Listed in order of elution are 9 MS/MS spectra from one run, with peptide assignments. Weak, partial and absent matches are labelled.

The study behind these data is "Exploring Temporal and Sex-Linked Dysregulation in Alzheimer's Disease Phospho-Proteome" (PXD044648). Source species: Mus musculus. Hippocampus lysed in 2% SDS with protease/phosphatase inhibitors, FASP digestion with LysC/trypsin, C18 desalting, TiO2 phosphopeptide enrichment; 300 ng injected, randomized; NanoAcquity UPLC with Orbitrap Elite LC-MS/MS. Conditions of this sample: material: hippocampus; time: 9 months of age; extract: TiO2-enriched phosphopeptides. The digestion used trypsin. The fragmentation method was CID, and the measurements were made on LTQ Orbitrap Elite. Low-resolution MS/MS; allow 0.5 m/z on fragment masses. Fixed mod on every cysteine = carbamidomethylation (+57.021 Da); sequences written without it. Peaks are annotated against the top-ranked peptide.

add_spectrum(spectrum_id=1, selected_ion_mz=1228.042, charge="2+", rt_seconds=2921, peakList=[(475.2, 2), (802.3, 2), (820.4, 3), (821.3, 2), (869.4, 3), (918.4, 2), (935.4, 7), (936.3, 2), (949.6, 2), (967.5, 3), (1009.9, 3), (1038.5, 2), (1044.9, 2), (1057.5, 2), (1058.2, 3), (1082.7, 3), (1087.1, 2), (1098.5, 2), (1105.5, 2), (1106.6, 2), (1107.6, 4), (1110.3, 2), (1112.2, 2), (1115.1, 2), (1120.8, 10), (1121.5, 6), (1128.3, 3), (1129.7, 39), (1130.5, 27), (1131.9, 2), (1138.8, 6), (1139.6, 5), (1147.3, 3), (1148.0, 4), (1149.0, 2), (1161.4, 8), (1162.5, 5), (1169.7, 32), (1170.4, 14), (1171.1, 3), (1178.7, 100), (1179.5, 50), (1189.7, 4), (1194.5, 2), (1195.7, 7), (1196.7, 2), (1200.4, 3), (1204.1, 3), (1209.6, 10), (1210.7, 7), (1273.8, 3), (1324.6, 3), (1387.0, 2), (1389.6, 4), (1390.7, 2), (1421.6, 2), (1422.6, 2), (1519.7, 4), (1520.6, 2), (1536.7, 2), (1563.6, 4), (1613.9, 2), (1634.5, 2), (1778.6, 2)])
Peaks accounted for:
y(4): 475.2
y(8): 967.5
y(13): 1519.7
y(19)++: 1038.5
y(21)++: 1171.1
b(8): 820.4
b(9): 935.4
y(8)-H3PO4: 869.4
y(13)-H3PO4: 1421.6
y(14)-H3PO4: 1536.7
b(8)-H2O: 802.3
b(9)-NH3: 918.4
b(14)-H3PO4: 1389.6
b(21)-H3PO4++: 1105.5
parent-H3PO4++: 1178.7
b(8) M+1: 821.3
b(9) M+1: 936.3
b(14)-H3PO4 M+1: 1390.7
y(13) M+1: 1520.6
Putative peptide: LQHTGPADDGATRS[+79.9663]PS[+79.9663]IDSIQK selected as M+1 (confidence 55%); LQHTGPADDGATRS[+79.9663]PSIDS[+79.9663]IQK selected as M+1 (confidence 20%); LQHTGPADDGAT[+79.9663]RSPS[+79.9663]IDSIQK selected as M+1 (confidence 10%)

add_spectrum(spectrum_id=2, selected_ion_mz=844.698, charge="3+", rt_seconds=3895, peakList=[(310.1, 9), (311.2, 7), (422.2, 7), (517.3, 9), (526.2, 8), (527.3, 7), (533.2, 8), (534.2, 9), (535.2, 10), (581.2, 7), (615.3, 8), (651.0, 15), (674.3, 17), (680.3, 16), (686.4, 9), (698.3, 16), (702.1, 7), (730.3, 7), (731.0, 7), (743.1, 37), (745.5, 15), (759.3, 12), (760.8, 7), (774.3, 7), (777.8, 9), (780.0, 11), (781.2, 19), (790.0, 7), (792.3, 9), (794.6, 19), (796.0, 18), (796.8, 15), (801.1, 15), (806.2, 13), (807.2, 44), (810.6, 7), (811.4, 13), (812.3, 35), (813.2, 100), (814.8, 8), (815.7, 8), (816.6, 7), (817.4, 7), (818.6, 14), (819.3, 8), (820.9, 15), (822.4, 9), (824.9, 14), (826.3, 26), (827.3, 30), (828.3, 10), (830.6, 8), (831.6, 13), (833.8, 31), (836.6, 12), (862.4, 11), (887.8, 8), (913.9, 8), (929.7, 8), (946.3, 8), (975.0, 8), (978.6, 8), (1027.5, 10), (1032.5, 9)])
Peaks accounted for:
y(6): 534.2
y(10): 1032.5
b(8)-H3PO4: 781.2
y(14)++ or b(14)++: 686.4
b(17)++ or y(17)++: 827.3
Putative peptide: S[+79.9663]SPN[+0.9840]VANQPPSPGGKGPY[+79.9663]TSGTAAK selected as M+1 (confidence 15%); S[+79.9663]SPNVAN[+0.9840]QPPSPGGKGPY[+79.9663]TSGTAAK selected as M+1 (confidence 10%); QTEGTYRPS[+79.9663]SEEQFSHAAAEAR (confidence 5%)

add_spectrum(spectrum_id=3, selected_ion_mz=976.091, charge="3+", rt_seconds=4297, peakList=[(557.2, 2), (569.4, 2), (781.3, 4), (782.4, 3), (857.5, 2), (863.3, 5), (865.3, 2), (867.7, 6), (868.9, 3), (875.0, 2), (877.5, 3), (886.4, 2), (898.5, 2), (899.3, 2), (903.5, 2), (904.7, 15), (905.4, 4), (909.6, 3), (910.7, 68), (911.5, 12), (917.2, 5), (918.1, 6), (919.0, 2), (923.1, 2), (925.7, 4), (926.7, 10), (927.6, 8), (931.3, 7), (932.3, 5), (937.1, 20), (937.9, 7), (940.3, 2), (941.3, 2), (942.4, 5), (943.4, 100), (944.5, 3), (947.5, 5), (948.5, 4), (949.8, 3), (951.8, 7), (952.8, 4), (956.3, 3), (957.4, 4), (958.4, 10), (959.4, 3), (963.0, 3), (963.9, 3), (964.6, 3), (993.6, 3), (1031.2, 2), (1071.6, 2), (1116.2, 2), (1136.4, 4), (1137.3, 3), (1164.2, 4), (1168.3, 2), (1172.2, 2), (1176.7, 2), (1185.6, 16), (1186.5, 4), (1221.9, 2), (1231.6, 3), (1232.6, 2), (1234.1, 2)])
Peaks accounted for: no ion series assigned
Putative peptide: not identified

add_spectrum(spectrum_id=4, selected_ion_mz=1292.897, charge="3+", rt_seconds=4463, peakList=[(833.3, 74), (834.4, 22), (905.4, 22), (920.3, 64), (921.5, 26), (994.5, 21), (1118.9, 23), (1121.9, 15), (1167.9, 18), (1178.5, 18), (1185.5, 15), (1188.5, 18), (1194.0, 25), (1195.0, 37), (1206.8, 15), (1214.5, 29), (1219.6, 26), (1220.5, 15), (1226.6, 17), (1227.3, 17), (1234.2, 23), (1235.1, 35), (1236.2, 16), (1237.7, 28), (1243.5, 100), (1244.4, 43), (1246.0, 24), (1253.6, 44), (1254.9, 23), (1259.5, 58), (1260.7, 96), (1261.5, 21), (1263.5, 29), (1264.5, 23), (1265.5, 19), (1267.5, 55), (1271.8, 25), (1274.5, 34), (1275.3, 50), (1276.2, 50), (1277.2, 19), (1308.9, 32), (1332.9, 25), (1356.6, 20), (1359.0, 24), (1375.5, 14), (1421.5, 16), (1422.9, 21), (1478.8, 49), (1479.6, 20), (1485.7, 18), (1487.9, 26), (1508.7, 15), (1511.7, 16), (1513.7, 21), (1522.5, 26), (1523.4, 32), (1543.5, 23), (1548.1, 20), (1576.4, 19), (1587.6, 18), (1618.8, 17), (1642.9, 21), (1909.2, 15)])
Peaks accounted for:
y(7): 833.3
y(8): 920.3
y(11): 1219.6
y(18)++: 994.5
y(23)++: 1260.7
b(11): 1214.5
b(13): 1356.6
b(14): 1485.7
b(28)++: 1478.8
b(29)++: 1522.5
b(12)-H2O: 1267.5
y(7) M+1: 834.4
y(8) M+1: 921.5
y(11) M+1: 1220.5
Putative peptide: APS[+79.9663]PEPPTEEVAAETNSTPDDLEAQDALSPETTEEK selected as M+1 (confidence 45%); APSPEPPT[+79.9663]EEVAAETNSTPDDLEAQDALSPETTEEK selected as M+1 (confidence 5%)

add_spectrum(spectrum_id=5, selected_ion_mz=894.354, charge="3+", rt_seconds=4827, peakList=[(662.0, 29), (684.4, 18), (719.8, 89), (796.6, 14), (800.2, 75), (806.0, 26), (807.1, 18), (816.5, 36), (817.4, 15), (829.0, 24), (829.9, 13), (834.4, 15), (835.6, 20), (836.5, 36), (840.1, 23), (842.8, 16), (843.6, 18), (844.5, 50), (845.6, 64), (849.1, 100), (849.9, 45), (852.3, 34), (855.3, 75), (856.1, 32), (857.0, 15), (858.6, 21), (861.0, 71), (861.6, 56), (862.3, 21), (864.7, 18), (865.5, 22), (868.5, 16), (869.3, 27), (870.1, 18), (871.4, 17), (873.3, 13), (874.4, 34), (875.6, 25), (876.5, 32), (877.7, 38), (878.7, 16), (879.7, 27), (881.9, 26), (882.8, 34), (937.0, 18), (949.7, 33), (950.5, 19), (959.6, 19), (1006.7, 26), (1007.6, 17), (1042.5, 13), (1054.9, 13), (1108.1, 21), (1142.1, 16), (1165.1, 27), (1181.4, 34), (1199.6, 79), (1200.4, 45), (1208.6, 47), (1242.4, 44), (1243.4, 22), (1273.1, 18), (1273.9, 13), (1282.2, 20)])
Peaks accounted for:
y(11): 1242.4
b(8): 855.3
b(13)++: 719.8
b(17)++: 949.7
b(19)++: 1042.5
b(20)++: 1108.1
b(21)++: 1165.1
b(22)++: 1208.6
b(23)++: 1282.2
b(6) or b(12)++: 684.4
parent-H3PO4+++: 861.6
b(8) M+1: 856.1
y(11) M+1: 1243.4
Putative peptide: EKEPAEGNES[+79.9663]SEAPS[+79.9663]PVNAMNSFV selected as M+1 (confidence 25%); EKEPAEGNESS[+79.9663]EAPS[+79.9663]PVNAMNSFV selected as M+1 (confidence 20%)

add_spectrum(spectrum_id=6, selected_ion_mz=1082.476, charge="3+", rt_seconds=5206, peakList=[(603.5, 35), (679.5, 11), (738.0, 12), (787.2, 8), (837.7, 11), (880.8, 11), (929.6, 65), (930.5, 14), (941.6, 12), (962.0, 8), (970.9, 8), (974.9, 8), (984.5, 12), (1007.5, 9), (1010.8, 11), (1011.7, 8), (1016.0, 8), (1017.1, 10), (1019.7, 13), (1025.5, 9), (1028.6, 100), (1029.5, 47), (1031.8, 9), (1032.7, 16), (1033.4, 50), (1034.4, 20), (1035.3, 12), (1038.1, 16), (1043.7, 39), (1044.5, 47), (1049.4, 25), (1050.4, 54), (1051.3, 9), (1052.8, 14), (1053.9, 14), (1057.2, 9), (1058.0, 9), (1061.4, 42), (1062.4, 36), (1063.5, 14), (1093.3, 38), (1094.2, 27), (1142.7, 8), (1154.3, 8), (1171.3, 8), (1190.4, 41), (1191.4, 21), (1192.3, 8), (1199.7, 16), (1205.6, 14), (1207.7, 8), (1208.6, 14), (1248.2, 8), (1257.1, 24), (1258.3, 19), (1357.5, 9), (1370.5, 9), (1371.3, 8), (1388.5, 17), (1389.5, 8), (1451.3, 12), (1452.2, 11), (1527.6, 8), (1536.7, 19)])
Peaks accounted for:
y(16)++: 880.8
y(17)++: 929.6
y(19)++: 1028.6
y(20)++: 1093.3
y(21)++: 1142.7
y(22)++: 1171.3
y(23)++: 1199.7
y(24)++: 1257.1
b(11): 1061.4
b(12): 1190.4
b(14): 1388.5
b(28)++: 1451.3
b(14)-H2O: 1370.5
b(16)++ or y(14)++: 787.2
y(15)++ or b(17)++: 837.7
b(12) M+1: 1191.4
b(14) M+1: 1389.5
Putative peptide: DTSSNDIN[+0.9840]GGVEPTPSTVSTPS[+79.9663]PS[+79.9663]ADLLGLR (confidence 45%)

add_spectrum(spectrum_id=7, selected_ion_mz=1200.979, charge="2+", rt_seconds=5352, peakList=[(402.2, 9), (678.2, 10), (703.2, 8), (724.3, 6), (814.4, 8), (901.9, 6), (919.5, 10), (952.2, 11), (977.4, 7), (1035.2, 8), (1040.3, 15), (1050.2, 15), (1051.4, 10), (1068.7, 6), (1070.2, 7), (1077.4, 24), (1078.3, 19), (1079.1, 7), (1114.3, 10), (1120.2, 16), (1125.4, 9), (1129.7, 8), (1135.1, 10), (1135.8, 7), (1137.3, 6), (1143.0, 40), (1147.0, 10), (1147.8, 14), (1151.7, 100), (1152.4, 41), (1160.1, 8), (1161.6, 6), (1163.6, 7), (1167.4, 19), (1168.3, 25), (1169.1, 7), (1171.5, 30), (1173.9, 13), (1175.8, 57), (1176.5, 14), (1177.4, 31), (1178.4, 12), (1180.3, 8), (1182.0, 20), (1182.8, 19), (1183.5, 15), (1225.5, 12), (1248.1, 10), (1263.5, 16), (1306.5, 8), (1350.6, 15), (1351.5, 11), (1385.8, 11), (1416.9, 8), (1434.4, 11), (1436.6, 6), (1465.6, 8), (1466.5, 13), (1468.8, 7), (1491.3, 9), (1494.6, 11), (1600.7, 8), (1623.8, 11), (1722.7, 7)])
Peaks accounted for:
y(4): 402.2
y(7): 703.2
y(11): 1077.4
y(12): 1263.5
y(13): 1350.6
y(14): 1465.6
y(17): 1722.7
b(5): 678.2
b(9): 1050.2
b(10): 1137.3
y(8)-H2O: 814.4
b(7)-H3PO4: 724.3
b(9)-H3PO4: 952.2
b(11)-H3PO4: 1225.5
b(11)-NH3: 1306.5
y(9) or y(18)++: 919.5
parent-H3PO4++: 1151.7
b(9) M+1: 1051.4
y(11) M+1: 1078.3
y(13) M+1: 1351.5
Putative peptide: S[+79.9663]FFTDGSLDSWGTSEDADAPSK selected as M+1 (confidence 75%); SFFTDGS[+79.9663]LDSWGTSEDADAPSK selected as M+1 (confidence 10%); SFFT[+79.9663]DGSLDSWGTSEDADAPSK selected as M+1 (confidence 5%)

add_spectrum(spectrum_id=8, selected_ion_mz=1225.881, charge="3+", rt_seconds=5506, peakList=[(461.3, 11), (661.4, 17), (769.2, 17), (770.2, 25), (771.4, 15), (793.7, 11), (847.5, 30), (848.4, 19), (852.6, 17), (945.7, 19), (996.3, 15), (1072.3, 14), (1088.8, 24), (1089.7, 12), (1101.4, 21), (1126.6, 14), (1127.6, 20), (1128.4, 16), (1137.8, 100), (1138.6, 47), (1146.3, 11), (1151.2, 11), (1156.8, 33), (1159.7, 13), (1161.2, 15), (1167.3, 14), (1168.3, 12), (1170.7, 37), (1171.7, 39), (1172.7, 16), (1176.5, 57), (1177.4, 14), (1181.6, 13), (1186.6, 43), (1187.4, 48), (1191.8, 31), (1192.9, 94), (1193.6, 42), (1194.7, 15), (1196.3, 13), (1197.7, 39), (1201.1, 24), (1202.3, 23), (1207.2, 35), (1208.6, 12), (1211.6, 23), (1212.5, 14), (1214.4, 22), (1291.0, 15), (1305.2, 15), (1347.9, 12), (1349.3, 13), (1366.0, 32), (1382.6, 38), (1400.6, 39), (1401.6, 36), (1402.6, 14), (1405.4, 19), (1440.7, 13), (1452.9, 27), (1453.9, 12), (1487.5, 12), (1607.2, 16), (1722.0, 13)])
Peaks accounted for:
y(5): 461.3
y(7): 661.4
y(9): 847.5
y(12): 1170.7
y(14): 1382.6
y(16)++: 769.2
y(17)++: 852.6
y(19)++: 945.7
y(23)++: 1137.8
y(29)++: 1452.9
b(7): 770.2
b(9): 996.3
b(11): 1214.4
b(13): 1400.6
b(31)++: 1607.2
y(25)-H3PO4++: 1181.6
y(22)++ or y(23)-H3PO4++: 1088.8
b(23)-H3PO4++ or b(22)++: 1146.3
parent-H3PO4+++: 1192.9
b(7) M+1: 771.4
y(9) M+1: 848.4
b(13) M+1: 1401.6
Putative peptide: EAHESSEPEAFGEPASEGES[+79.9663]PGPDPLLSVSLGGLSK selected as M+2 (confidence 85%); EAHESSEPEAFGEPAS[+79.9663]EGESPGPDPLLSVSLGGLSK selected as M+2 (confidence 5%)
Modifications: phosphorylation on S20

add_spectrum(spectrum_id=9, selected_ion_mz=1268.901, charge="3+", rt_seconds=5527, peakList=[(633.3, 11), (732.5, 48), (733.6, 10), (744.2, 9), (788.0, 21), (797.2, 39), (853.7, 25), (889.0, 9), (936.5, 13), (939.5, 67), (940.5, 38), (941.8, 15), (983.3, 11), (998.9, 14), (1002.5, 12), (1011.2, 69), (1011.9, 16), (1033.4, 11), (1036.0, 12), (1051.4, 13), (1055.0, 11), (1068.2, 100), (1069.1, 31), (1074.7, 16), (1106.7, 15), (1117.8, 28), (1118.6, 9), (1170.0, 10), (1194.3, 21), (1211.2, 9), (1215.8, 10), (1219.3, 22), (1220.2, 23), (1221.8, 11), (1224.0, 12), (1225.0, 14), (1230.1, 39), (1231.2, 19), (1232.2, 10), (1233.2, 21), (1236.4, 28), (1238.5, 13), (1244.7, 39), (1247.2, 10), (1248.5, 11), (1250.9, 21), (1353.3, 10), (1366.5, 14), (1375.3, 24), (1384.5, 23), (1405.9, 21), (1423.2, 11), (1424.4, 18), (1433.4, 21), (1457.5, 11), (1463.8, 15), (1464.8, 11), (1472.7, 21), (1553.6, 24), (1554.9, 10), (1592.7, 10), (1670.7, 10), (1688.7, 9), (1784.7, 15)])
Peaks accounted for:
y(8): 936.5
y(9): 1051.4
y(11)++: 633.3
y(12): 1366.5
y(13): 1463.8
y(13)++: 732.5
y(14): 1592.7
y(14)++: 797.2
y(15)++: 853.7
y(16)++: 889.0
y(18)++: 1011.2
y(19)++: 1068.2
y(20)++: 1117.8
y(26)++: 1472.7
b(10): 1244.7
b(14): 1670.7
b(15): 1784.7
y(9)-H2O: 1033.4
y(11)-NH3: 1248.5
y(15)-NH3: 1688.7
b(6)-H2O: 744.2
b(13)-H2O: 1553.6
b(21)-H2O++: 1211.2
b(22)-H3PO4++: 1221.8
parent-H3PO4+++: 1236.4
y(13) M+1: 1464.8
Putative peptide: ELEQM[+15.9949]DVSS[+79.9663]EVN[+0.9840]IVNPFALEPTTLDNEDSDTKK (confidence 45%); ELEQM[+15.9949]DVSS[+79.9663]EVNIVN[+0.9840]PFALEPTTLDNEDSDTKK (confidence 20%); ELEQ[+0.9840]M[+15.9949]DVSS[+79.9663]EVNIVNPFALEPTTLDNEDSDTKK (confidence 15%); ELEQM[+15.9949]DVS[+79.9663]SEVNIVNPFALEPTTLDNEDSDTKK selected as M+1 (confidence 5%)